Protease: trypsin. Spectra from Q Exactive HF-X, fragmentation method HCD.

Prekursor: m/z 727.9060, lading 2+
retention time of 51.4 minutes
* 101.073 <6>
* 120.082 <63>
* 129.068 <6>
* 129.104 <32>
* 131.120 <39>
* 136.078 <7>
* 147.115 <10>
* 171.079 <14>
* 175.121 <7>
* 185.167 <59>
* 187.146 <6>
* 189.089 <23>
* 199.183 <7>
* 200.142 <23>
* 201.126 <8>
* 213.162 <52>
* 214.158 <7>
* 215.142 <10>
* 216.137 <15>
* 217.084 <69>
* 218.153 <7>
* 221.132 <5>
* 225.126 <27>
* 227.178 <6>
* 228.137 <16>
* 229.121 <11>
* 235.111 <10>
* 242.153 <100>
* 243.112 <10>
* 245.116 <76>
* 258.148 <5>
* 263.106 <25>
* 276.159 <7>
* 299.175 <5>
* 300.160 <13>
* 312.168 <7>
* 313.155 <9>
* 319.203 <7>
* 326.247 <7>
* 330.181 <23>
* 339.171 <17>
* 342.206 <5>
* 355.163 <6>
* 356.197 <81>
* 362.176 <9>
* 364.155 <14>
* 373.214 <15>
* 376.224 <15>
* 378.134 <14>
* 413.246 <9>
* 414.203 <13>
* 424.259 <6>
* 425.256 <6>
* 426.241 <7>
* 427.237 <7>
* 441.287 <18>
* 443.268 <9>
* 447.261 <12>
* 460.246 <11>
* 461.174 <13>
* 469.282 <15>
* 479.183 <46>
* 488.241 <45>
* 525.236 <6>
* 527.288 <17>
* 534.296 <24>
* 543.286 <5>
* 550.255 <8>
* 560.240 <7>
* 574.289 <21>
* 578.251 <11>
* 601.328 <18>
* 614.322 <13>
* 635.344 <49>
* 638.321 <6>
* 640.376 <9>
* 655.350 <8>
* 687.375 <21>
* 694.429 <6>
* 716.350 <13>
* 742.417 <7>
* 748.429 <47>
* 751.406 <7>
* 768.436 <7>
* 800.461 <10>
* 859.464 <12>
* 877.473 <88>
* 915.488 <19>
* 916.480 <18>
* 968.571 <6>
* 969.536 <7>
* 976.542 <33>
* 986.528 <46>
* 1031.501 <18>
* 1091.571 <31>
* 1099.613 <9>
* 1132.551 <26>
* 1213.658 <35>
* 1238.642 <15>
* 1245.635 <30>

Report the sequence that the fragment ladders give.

The precursor at m/z 727.9060 with charge 2+ has a neutral mass of 1453.797 Da.

y ladder, read from the C-terminal end, beginning with water plus a proton (19.018):
y2 245.116: +226.098 = a mass that would fit E + P
y3 373.214: +128.098 = K
y4 460.246: +87.032 = S
y5 574.289: +114.043 = N
y6 687.375: +113.086 = L/I
y7 800.461: +113.086 = L/I
y8 915.488: +115.027 = D
y9 986.528: +71.040 = A
y10 1099.613: +113.085 = L/I
y11 1213.658: +114.045 = N
Last y ion to whole peptide (MH+): 241.15 = a mass that would fit L/I + Q

Start at 1.007 (a proton) and follow the b series from the N-terminus:
b2 242.153: +241.146 = a mass that would fit L/I + Q
b3 356.197: +114.044 = N
b4 469.282: +113.085 = L/I
b(n) 655.350: +186.068 = a mass that would fit W, or A + D, or E + G
b(n) 768.436: +113.086 = L/I

Putting the steps together: [241.146]NLADLLNSK[226.098]. This is not a full sequence. L = Leu or Ile.

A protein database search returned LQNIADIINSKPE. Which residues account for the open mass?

LQ accounts for the 241.146 gap (calc. 241.143).
PE accounts for the 226.098 gap (calc. 226.095).
The peptide's calculated mass is 1453.778 Da.

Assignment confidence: very high
What each peak is: 101.07: Imm-Q, 214.16: a2, 225.13: b2-17, 242.15: b2, 245.12: y2, 299.18: internal-NIA, 300.16: internal-IAD, 312.17: internal-NSK-18, 330.18: internal-NSK, 339.17: b3-17, 342.21: internal-DII, 356.20: b3, 373.21: y3, 413.25: internal-IADI, 414.20: internal-NIAD, 427.24: internal-QNIA, 441.29: a4, 443.27: internal-INSK, 460.25: y4, 469.28: b4, 574.29: y5, 638.32: b6-17, 655.35: b6, 687.38: y6, 751.41: b7-17, 768.44: b7, 800.46: y7, 915.49: y8, 986.53: y9, 1099.61: y10, 1213.66: y11
Probable second peptide in the scan: TDFDVELTSAGTAK, charge 2, m/z 727.86; its peaks: 147.12: y1, 217.08: b2, 218.15: y2, 319.20: y3, 364.16: b3, 376.22: y4, 447.26: y5, 479.18: b4, 534.30: y6, 578.25: b5, 635.34: y7, 748.43: y8, 877.47: y9, 976.54: y10, 1091.57: y11, 1238.64: y12